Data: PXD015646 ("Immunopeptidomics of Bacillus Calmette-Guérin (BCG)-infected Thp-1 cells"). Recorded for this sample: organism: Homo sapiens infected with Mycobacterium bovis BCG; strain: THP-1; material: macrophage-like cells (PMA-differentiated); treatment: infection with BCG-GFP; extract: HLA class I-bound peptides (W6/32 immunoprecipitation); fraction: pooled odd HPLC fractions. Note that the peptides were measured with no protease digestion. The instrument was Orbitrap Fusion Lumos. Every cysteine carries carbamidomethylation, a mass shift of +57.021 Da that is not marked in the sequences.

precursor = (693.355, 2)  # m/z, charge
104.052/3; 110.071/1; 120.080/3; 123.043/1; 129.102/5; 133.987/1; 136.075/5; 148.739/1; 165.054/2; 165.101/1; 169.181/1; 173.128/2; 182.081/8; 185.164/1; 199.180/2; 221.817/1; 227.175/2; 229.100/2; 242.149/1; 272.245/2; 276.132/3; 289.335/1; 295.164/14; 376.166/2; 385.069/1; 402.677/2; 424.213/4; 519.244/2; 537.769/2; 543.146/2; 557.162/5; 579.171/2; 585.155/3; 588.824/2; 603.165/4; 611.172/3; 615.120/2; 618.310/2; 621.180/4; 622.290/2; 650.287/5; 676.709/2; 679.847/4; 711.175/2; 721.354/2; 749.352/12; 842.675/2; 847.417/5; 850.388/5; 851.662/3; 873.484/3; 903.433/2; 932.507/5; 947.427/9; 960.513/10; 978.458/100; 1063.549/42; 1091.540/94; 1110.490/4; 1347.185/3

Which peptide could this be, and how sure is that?
MPFHHVTAGLLY - confident

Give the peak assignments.
imm M (104.052) | imm H (110.071) | imm F (120.080) | imm Y (136.075) | y1 (182.081) | int(LL-CO) (199.180) | int(LL) (227.175) | b2 (229.100) | int(AGL) (242.149) | y2 (295.164) | b3 (376.166) | int(PFHH) (519.244) | int(PFHHV) (618.310) | a5 (622.290) | b5 (650.287) | a6 (721.354) | b6 (749.352) | y8 (873.484) | b8-H2O (903.433) | b9 (978.458) | a10 (1063.549) | b10 (1091.540)

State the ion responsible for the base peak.
At m/z 978.458: b9, corresponding to the first 9 residues (MPFHHVTAG), charge 1+.